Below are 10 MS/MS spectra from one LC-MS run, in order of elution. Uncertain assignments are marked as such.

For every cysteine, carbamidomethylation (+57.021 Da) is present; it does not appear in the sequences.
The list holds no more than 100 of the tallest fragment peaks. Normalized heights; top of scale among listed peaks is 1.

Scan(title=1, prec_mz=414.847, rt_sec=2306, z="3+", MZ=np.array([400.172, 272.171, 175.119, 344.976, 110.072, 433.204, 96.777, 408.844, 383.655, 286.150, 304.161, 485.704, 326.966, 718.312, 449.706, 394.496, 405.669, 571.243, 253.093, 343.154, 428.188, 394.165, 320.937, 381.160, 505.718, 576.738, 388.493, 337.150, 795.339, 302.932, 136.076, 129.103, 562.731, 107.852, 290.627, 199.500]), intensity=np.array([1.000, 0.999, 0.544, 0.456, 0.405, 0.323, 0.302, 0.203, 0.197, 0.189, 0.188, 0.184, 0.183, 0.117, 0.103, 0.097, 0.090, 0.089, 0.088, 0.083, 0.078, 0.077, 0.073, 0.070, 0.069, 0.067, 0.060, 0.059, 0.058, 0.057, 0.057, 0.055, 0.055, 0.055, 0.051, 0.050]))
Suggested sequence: TNELKADEER and a calcium ion in place of two protons (+37.947 Da), position not fixed by the fragments 90%
From protein: Trigger factor (tig, P0A851) | Measured neutral mass: 1241.519 Da
Explained peaks: 175.119 = y1; 304.161 = y2; 433.204 = y3; 571.243 = y9²⁺; 405.669 = b7²⁺; 286.150 = y2-H2O; 562.731 = y9-NH3²⁺; 408.844 = prec-H2O³⁺

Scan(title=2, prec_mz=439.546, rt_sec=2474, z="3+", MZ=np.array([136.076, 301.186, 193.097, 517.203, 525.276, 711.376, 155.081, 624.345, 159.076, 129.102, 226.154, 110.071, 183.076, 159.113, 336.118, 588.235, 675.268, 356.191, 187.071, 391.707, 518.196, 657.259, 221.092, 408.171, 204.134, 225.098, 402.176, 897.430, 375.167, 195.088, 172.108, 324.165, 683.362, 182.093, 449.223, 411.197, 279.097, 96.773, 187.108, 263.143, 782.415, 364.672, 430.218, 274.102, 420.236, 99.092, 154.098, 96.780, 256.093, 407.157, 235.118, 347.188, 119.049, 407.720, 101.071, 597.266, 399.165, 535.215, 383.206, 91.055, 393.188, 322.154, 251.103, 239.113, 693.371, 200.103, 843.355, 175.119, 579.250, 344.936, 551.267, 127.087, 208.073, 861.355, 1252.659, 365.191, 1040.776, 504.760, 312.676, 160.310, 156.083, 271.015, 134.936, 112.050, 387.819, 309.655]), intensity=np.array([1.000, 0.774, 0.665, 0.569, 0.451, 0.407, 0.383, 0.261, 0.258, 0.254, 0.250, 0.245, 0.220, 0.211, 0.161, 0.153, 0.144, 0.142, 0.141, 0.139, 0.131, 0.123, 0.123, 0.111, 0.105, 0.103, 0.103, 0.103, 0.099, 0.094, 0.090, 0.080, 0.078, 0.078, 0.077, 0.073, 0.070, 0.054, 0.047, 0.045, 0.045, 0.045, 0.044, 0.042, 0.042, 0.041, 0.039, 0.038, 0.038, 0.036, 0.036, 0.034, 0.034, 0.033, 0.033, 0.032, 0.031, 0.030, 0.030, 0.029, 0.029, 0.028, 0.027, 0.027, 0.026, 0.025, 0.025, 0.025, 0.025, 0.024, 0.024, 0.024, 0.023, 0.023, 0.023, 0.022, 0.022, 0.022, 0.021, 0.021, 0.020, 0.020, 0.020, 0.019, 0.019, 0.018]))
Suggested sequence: unidentified
Measured neutral mass: 1315.616 Da

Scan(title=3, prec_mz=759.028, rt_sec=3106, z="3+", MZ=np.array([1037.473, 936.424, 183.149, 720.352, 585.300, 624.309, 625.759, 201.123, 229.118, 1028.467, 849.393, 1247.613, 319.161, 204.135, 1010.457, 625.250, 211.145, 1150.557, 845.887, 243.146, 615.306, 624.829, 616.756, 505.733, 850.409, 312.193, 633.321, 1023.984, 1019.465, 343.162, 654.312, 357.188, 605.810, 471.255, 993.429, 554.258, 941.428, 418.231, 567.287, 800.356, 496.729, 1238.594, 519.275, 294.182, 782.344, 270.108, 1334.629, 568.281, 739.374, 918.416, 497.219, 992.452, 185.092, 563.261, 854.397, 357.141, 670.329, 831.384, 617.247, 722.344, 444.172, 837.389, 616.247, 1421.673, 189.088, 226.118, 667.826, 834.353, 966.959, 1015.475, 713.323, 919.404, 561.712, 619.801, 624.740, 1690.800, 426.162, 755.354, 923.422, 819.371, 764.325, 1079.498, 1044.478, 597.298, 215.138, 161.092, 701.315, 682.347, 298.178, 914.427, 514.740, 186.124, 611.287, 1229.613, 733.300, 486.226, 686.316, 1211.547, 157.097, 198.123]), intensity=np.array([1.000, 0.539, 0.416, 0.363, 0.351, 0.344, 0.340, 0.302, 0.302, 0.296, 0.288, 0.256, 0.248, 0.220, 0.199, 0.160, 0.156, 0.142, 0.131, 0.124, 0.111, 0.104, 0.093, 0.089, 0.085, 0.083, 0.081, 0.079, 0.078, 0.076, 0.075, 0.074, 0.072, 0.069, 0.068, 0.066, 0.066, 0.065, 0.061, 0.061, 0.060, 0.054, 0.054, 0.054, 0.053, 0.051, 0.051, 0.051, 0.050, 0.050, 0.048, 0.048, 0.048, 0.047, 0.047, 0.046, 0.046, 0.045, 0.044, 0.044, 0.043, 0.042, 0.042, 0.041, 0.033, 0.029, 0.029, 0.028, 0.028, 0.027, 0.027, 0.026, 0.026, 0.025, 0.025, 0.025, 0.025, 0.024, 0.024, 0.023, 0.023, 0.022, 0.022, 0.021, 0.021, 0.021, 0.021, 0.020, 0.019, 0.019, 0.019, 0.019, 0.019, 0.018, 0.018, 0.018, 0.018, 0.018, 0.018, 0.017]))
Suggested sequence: VENKNPGN(+0.98)SSPITSESNTVDGK 99%
Theoretical neutral mass: 2274.0612 Da | Matched intensity: 81% | Backbone bonds with an ion: 19 of 21 | From protein: Colicin I receptor (cirA, P17315) | Measured neutral mass: 2274.062 Da
Explained peaks: 204.135 = y2; 319.161 = y3; 418.231 = y4; 519.275 = y5; 633.321 = y6; 720.352 = y7; 849.393 = y8; 936.424 = y9; 1037.473 = y10; 1150.557 = y11; 1247.613 = y12; 624.309 = y12²⁺; 1334.629 = y13; 667.826 = y13²⁺; 1421.673 = y14; 1690.800 = y17; 845.887 = y17²⁺; 966.959 = y19²⁺; 1023.984 = y20²⁺; 229.118 = b2; 343.162 = b3; 471.255 = b4; 585.300 = b5; 682.347 = b6; 739.374 = b7; 854.397 = b8; 941.428 = b9; 1028.467 = b10; 514.740 = b10²⁺; 563.261 = b11²⁺; 1238.594 = b12; 619.801 = b12²⁺; 670.329 = b13²⁺; 186.124 = y2-H2O; 615.306 = y6-H2O; 831.384 = y8-H2O; 918.416 = y9-H2O; 919.404 = y9-NH3; 1019.465 = y10-H2O; 1229.613 = y12-H2O; 1015.475 = y20-NH3²⁺; 1079.498 = y21-H2O²⁺; 567.287 = b5-H2O; 568.281 = b5-NH3; 722.344 = b7-NH3; 923.422 = b9-H2O; 1010.457 = b10-H2O; 505.733 = b10-H2O²⁺; 554.258 = b11-H2O²⁺; 611.287 = b12-NH3²⁺; 201.123 = a2; 157.097 = internal-SP-CO; 161.092 = internal-TS-CO; 183.149 = internal-PI-CO; 185.092 = internal-SP; 189.088 = internal-TS; 211.145 = internal-PI; 215.138 = internal-IT; 243.146 = internal-NK; 270.108 = internal-PGN(+0.98); 294.182 = internal-PIT-H2O; 298.178 = internal-SPI; 312.193 = internal-PIT; 357.141 = internal-PGN(+0.98)S; 357.188 = internal-NKN; 444.172 = internal-PGN(+0.98)SS

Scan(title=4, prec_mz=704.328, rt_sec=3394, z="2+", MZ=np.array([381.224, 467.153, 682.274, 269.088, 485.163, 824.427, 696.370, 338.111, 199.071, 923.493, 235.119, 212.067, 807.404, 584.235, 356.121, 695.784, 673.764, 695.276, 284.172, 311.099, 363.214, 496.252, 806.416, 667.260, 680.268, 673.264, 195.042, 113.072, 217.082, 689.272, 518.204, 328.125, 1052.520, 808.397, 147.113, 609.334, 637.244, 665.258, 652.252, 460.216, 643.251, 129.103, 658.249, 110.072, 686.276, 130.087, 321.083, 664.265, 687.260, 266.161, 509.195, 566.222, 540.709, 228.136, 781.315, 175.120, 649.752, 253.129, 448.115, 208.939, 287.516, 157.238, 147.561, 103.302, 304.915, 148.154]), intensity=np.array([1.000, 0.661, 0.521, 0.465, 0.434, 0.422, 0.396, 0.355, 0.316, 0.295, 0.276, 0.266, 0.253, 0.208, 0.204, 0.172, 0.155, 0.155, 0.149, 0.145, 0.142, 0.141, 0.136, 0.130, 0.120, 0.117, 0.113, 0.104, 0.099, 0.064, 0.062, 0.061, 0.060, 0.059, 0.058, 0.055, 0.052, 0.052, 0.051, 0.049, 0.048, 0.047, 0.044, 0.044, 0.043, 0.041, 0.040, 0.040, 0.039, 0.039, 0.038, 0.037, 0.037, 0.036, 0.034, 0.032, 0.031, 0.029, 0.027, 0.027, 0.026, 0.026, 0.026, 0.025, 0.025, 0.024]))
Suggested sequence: N(-17.03)NGSEVQSLDPHK 35% / NN(-17.03)GSEVQSLDPHK 35%
Measured neutral mass: 1406.641 Da
Explained peaks, taking the likeliest candidate: 147.113 = y1; 284.172 = y2; 381.224 = y3; 496.252 = y4; 609.334 = y5; 696.370 = y6; 824.427 = y7; 923.493 = y8; 212.067 = b2; 269.088 = b3; 356.121 = b4; 485.163 = b5; 584.235 = b6; 129.103 = y1-H2O; 130.087 = y1-NH3; 266.161 = y2-H2O; 363.214 = y3-H2O; 806.416 = y7-H2O; 807.404 = y7-NH3; 195.042 = b2-NH3; 338.111 = b4-H2O; 467.153 = b5-H2O; 566.222 = b6-H2O; 781.315 = b8-H2O; 328.125 = a4; 199.071 = internal-SE-H2O; 217.082 = internal-SE; 228.136 = internal-VQ; 235.119 = internal-PH; 110.072 = imm. H

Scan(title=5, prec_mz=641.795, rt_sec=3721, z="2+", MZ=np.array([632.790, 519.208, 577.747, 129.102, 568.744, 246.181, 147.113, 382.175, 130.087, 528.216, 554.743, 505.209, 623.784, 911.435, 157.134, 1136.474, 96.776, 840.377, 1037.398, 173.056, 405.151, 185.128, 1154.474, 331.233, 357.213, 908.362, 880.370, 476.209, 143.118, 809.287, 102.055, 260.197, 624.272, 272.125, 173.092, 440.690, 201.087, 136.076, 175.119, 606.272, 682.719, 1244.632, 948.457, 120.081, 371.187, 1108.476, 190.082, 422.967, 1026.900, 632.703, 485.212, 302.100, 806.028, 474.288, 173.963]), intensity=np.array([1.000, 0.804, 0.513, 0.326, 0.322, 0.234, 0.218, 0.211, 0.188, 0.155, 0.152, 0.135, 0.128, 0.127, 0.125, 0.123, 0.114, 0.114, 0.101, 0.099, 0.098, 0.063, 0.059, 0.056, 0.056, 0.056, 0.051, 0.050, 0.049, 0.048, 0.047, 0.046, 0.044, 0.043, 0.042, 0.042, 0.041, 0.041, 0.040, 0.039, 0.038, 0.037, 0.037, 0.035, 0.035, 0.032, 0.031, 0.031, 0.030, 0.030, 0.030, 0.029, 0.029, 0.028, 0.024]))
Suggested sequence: ALEEAGAEVEVK with a calcium ion in place of two protons (+37.947 Da) (unlocalised) 90%
From protein: Large ribosomal subunit protein bL12 (rplL, P0A7K4) | Measured neutral mass: 1281.575 Da
Explained peaks: 147.113 = y1; 246.181 = y2; 474.288 = y4; 840.377 = y8; 485.212 = y9²⁺; 606.272 = y11²⁺; 185.128 = b2; 809.287 = b8; 908.362 = b9; 1037.398 = b10; 1136.474 = b11; 129.102 = y1-H2O; 130.087 = y1-NH3; 357.213 = y3-H2O; 476.209 = y9-H2O²⁺; 157.134 = a2; 880.370 = a9; 1108.476 = a11; 632.790 = prec-H2O²⁺; 102.055 = imm. E

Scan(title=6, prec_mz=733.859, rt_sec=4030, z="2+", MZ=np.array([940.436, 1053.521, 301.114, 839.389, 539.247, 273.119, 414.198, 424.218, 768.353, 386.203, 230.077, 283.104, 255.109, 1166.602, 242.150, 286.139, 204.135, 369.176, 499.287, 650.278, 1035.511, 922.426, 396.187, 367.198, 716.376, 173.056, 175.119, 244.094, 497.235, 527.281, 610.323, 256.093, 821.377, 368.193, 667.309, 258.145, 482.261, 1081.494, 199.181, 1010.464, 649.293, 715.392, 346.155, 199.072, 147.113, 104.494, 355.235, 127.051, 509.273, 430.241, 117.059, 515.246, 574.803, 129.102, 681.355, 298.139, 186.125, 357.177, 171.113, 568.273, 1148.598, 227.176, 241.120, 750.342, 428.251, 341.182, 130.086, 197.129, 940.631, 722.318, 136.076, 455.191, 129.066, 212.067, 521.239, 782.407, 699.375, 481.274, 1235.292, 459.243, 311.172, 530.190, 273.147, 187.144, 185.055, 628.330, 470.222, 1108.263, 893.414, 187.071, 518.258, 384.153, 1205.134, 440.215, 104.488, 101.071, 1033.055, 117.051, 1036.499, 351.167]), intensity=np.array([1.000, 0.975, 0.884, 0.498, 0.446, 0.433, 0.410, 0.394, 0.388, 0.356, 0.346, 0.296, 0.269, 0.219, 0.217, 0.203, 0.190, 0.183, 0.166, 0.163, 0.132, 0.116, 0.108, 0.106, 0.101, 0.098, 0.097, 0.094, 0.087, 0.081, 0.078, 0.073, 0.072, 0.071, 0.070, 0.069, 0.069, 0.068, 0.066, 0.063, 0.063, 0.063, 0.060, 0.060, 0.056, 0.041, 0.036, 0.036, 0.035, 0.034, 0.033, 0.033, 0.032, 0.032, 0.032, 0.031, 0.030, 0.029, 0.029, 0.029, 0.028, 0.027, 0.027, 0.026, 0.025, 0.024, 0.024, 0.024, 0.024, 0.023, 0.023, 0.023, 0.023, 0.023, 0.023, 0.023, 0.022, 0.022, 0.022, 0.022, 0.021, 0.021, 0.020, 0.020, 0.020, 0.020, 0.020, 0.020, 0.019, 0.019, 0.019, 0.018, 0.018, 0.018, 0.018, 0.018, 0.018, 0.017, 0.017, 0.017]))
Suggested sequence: GDGAILTATQN(+0.98)GYGK 99%
Theoretical neutral mass: 1465.7049 Da | Matched intensity: 79% | Backbone bonds with an ion: 13 of 14 | From protein: DNA gyrase subunit A (gyrA, P0AES4) | Measured neutral mass: 1465.703 Da
Explained peaks: 147.113 = y1; 204.135 = y2; 367.198 = y3; 424.218 = y4; 539.247 = y5; 667.309 = y6; 768.353 = y7; 839.389 = y8; 940.436 = y9; 1053.521 = y10; 1166.602 = y11; 173.056 = b2; 230.077 = b3; 301.114 = b4; 414.198 = b5; 527.281 = b6; 628.330 = b7; 129.102 = y1-H2O; 130.086 = y1-NH3; 186.125 = y2-H2O; 650.278 = y6-NH3; 750.342 = y7-H2O; 821.377 = y8-H2O; 922.426 = y9-H2O; 1035.511 = y10-H2O; 1036.499 = y10-NH3; 518.258 = y10-H2O²⁺; 1148.598 = y11-H2O; 574.803 = y11-H2O²⁺; 212.067 = b3-H2O; 283.104 = b4-H2O; 396.187 = b5-H2O; 509.273 = b6-H2O; 610.323 = b7-H2O; 681.355 = b8-H2O; 782.407 = b9-H2O; 273.119 = a4; 386.203 = a5; 499.287 = a6; 129.066 = internal-GA; 199.181 = internal-IL-CO; 227.176 = internal-IL; 242.150 = internal-GAI; 244.094 = internal-QN(+0.98); 355.235 = internal-GAIL; 357.177 = internal-DGAI; 101.071 = imm. Q; 136.076 = imm. Y

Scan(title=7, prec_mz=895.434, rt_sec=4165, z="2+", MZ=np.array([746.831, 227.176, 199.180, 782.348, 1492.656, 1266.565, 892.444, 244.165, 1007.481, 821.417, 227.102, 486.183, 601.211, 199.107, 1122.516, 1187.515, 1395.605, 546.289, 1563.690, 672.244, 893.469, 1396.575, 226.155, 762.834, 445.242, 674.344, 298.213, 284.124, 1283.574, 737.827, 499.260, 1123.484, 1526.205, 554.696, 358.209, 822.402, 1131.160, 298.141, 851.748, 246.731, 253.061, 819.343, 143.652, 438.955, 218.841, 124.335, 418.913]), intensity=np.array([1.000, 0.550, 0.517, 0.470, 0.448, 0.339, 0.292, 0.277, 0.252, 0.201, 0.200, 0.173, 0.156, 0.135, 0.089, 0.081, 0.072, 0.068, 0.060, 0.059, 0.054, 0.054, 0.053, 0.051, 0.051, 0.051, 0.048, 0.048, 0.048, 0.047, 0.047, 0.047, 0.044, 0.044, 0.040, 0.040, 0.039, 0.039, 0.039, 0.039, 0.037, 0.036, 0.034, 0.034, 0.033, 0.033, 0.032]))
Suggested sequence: IIAPEGSDN(+0.98)AFQTSNPK 99%
Theoretical neutral mass: 1788.8530 Da | Matched intensity: 82% | Backbone bonds with an ion: 12 of 16 | From protein: Glutamate synthase [NADPH] small chain (gltD, P09832) | Measured neutral mass: 1788.853 Da
Explained peaks: 244.165 = y2; 358.209 = y3; 445.242 = y4; 546.289 = y5; 674.344 = y6; 821.417 = y7; 1007.481 = y9; 1122.516 = y10; 1266.565 = y12; 1395.605 = y13; 1492.656 = y14; 746.831 = y14²⁺; 1563.690 = y15; 782.348 = y15²⁺; 227.176 = b2; 298.213 = b3; 226.155 = y2-H2O; 737.827 = y14-H2O²⁺; 199.180 = a2; 199.107 = internal-PE-CO; 227.102 = internal-PE; 284.124 = internal-PEG; 298.141 = internal-APE; 486.183 = internal-PEGSD; 601.211 = internal-PEGSDN(+0.98)

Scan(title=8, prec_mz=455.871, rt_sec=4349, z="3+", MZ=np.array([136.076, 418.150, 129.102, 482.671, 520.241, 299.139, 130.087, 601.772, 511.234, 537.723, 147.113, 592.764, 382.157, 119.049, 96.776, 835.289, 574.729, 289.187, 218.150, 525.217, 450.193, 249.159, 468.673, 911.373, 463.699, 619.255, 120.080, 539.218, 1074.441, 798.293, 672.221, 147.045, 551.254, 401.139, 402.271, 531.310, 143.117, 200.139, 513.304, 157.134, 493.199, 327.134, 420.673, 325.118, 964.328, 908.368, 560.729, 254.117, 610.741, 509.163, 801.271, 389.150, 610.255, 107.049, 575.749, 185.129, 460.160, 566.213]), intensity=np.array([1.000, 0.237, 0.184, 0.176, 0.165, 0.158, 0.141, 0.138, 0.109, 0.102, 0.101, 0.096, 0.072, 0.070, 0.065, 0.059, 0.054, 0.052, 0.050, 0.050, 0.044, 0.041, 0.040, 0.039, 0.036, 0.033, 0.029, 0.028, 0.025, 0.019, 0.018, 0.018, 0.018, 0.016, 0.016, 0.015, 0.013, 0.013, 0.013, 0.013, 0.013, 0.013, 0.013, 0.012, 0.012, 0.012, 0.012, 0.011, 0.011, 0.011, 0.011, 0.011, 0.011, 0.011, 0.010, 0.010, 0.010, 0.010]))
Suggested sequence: YYLGNADEIAAK and a calcium ion in place of two protons (+37.947 Da), position not fixed by the fragments 90%
From protein: 2,3-bisphosphoglycerate-dependent phosphoglycerate mutase (gpmA, P62709) | Measured neutral mass: 1364.591 Da
Explained peaks: 147.113 = y1; 218.150 = y2; 289.187 = y3; 402.271 = y4; 531.310 = y5; 463.699 = y9²⁺; 520.241 = y10²⁺; 601.772 = y11²⁺; 327.134 = b2; 835.289 = b7; 964.328 = b8; 129.102 = y1-H2O; 130.087 = y1-NH3; 200.139 = y2-H2O; 513.304 = y5-H2O; 908.368 = y9-H2O; 511.234 = y10-H2O²⁺; 592.764 = y11-H2O²⁺; 299.139 = a2; 450.193 = prec-NH3³⁺; 157.134 = internal-IA-CO; 185.129 = internal-IA; 136.076 = imm. Y

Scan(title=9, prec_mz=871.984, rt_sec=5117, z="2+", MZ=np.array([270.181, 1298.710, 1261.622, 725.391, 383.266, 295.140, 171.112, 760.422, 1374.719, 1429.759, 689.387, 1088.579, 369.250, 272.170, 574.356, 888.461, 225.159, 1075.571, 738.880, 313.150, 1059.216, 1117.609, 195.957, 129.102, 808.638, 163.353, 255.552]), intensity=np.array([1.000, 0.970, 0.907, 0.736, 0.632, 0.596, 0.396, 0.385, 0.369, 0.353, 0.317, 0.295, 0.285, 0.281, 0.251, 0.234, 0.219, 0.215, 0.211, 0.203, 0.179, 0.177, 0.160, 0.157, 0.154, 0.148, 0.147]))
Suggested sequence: VAVVLGESEVAN(+0.98)GTAVVK 90%
Theoretical neutral mass: 1741.9462 Da | Matched intensity: 49% | Backbone bonds with an ion: 8 of 17 | From protein: Histidine--tRNA ligase (hisS, P60908) | Measured neutral mass: 1741.953 Da
Explained peaks: 574.356 = y6; 689.387 = y7; 760.422 = y8; 1075.571 = y11; 1261.622 = y13; 1374.719 = y14; 171.112 = b2; 270.181 = b3; 369.250 = b4; 129.102 = y1-H2O; 383.266 = internal-AVVL

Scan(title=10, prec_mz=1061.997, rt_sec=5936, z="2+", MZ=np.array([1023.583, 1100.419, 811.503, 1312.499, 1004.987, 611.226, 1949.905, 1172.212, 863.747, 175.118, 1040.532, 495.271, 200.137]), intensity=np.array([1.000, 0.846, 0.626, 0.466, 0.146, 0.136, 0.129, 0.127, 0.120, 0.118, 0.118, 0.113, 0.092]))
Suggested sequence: DVTTGDTLCDPDAPIILER with a sodium ion in place of a proton (+21.982 Da) (unlocalised) 40%
Measured neutral mass: 2121.979 Da
Explained peaks: 175.118 = y1; 811.503 = y7; 1023.583 = y9; 611.226 = b6; 1100.419 = b10; 1312.499 = b12

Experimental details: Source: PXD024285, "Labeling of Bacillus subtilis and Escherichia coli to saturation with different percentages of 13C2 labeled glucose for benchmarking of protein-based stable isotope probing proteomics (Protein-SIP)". The study's record names Escherichia coli and Bacillus subtilis subsp. subtilis 6051-HGW. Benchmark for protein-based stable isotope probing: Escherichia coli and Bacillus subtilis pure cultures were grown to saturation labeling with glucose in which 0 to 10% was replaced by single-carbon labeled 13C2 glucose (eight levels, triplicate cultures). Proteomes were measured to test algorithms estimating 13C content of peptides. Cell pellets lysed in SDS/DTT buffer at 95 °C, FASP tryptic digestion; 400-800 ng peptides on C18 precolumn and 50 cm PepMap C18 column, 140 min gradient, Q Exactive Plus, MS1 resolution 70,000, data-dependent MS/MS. The sample: strain: K12; material: cells; medium: M9 minimal medium with glucose; treatment: glucose-2-13C labeling; dose: 0% 13C2 glucose (natural abundance). The protein sample was treated with trypsin for digestion. Setup: Q Exactive Plus, HCD.